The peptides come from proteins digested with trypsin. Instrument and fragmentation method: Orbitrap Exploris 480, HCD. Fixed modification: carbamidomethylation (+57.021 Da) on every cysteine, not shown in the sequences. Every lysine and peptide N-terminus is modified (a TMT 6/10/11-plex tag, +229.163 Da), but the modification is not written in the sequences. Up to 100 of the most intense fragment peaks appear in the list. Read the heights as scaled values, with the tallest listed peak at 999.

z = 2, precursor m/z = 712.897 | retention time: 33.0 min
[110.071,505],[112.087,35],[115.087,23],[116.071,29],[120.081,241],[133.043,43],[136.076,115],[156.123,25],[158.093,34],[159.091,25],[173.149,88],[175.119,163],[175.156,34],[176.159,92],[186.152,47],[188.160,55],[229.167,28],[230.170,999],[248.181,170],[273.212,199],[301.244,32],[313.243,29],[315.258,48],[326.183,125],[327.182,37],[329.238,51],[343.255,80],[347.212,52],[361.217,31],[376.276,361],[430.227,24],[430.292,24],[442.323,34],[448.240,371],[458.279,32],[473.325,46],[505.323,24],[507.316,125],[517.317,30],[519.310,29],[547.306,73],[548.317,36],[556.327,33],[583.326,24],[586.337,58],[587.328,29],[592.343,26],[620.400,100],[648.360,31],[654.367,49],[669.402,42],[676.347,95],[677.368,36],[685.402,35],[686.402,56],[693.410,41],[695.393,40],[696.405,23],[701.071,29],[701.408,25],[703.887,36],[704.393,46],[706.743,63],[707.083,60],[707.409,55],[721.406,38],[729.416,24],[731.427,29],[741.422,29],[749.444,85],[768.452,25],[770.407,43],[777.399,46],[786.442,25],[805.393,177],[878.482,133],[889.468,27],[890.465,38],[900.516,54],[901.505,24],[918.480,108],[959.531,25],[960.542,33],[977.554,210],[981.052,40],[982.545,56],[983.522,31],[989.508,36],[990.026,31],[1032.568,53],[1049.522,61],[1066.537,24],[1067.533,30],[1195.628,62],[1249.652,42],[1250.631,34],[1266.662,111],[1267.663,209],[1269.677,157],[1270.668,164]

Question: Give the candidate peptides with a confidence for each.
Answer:
* W[Dioxidation]VEELMK (confidence 90%)

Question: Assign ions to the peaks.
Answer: imm(W) at 159.091; whole tag at 230.170; y1 at 376.276; b1 at 448.240; y2 at 507.316; a2 at 519.310; b2 at 547.306; y3 at 620.400; a3 at 648.360; b3 at 676.347; precursor-H2O^2 at 703.887; precursor-H2O^2 isotope at 704.393; y4-H2O at 731.427; y4 at 749.444; a4 at 777.399; b4 at 805.393; y5 at 878.482; b5 at 918.480; y6 at 977.554; b6 at 1049.522

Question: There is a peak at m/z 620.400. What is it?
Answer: m/z 620.400: y3, the last 3 residues (LMK), charge 1+.